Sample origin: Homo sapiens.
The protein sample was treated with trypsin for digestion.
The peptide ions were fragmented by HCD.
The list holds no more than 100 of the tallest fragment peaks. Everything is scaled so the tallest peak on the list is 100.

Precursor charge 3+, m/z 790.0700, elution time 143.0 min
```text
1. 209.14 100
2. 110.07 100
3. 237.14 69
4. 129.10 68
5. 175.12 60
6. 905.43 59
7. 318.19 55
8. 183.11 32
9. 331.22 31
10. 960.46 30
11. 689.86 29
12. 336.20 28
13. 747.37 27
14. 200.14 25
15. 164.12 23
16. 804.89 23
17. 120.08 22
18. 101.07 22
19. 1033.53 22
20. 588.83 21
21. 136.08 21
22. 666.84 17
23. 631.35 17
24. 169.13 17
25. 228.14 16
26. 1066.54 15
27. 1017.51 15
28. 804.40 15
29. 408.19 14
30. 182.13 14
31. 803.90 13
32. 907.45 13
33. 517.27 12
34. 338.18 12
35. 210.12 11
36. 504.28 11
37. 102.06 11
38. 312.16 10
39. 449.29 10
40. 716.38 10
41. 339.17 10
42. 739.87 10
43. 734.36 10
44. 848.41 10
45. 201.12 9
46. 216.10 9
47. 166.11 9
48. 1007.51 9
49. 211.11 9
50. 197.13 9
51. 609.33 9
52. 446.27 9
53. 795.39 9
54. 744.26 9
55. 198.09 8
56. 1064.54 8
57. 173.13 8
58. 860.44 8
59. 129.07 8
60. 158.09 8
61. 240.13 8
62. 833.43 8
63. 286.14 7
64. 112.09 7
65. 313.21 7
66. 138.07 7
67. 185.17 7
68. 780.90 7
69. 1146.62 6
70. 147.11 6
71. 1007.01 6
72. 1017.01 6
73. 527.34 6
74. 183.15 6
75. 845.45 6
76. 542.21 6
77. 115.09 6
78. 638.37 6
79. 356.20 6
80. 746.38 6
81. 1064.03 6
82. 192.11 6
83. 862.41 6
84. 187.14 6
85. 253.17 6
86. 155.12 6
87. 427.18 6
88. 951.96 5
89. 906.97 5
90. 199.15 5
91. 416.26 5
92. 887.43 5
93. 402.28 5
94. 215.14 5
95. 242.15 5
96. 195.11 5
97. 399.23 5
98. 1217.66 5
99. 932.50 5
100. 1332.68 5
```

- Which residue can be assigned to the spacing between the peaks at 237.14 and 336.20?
  The gap amounts to 99.06; the matching residue is valine (V) at residue mass 99.07.

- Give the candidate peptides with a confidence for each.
  HVVLPVDDDSDLNVVASFDRR
Probability correct: 0.99

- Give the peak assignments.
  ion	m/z
a2	209.14
imm H	110.07
b2	237.14
y1	175.12
b3-H2O	318.19
y2	331.22
y17^2	960.46
y12^2	689.86
b3	336.20
y13^2	747.37
LN-CO internal	200.14
y14^2	804.89
imm F	120.08
y10^2	588.83
PV-CO internal	169.13
LN internal	228.14
y19^2	1066.54
PVD internal	312.16
b4	449.29
y6-NH3	734.36
y2^2	166.11
PV internal	197.13
y1-NH3	158.09
y7-NH3	833.43
imm R-NH3	112.09
y2-H2O	313.21
y18^2	1017.01
y15^2	862.41
PVDD internal	427.18
y17-NH3^2	951.96
VV internal	199.15
y8-NH3	932.50

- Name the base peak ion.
  At m/z 209.14 the ion is a2, which denotes the first 2 residues (HV), charge 1+, minus CO.

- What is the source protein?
  Retinoblastoma-binding protein 5 (RBBP5, Q15291), residues 142 to 162.

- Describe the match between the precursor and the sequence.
  Referenced to the computed m/z of 790.0679, the error is +2.7 ppm.

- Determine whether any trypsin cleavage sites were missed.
  The enzyme failed to cut after R20, giving a count of 1.